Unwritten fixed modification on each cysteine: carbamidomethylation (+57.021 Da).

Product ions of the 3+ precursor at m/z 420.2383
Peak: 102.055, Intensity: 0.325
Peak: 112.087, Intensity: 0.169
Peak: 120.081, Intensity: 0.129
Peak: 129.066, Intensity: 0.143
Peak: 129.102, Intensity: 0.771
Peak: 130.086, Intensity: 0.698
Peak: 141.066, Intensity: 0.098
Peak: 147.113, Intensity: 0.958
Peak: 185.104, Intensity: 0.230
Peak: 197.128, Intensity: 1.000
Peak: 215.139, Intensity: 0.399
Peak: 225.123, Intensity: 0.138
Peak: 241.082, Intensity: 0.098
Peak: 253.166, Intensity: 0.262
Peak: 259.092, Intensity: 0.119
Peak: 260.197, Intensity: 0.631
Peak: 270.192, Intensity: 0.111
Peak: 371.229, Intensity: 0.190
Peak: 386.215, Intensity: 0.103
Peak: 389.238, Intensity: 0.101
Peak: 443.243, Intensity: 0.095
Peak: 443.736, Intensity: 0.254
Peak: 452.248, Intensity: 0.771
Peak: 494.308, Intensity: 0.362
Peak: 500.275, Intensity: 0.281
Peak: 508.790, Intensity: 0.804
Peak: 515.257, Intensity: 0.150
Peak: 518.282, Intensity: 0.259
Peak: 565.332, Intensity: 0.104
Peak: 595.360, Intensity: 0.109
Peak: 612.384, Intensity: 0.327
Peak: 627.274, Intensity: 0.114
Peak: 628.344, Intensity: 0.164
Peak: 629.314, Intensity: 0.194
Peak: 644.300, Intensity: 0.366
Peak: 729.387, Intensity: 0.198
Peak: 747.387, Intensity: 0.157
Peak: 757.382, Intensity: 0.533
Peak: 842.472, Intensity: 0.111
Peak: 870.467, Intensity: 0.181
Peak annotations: 147.113: y1 +K, 260.197: y2 +L, 389.238: y3 +E, 518.282: y4 +E, 747.387: y6 +TQ, 452.248: y7++ +R, 508.790: y8++ +L, 565.332: y9++ +L, 870.467: b7, 129.102: y1-H2O, 130.086: y1-NH3, 371.229: y3-H2O, 500.275: y4-H2O, 629.314: y5-NH3, 443.243: y7-H2O++, 443.736: y7-NH3++, 225.123: b2-H2O, 494.308: b4-H2O, 595.360: b5-H2O, 102.055: a1, 215.139: a2, 842.472: a7, 241.082: EE-H2O internal, 259.092: EE internal, 270.192: LR internal, 386.215: RTQ internal, 515.257: RTQE internal, 112.087: imm. R-NH3
Possible sequences:
#1 ELLRTQEELK, 0.99
Monoisotopic mass: 1257.6929 Da | Observed mass: 1257.693 Da | Order taken from the database: T5-Q6

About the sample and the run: Taxonomy: Homo sapiens. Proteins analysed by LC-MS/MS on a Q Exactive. The sample: method: Q Exactive, LC-MS/MS. Proteolytic enzyme: trypsin. The technique used to fragment the peptides was HCD.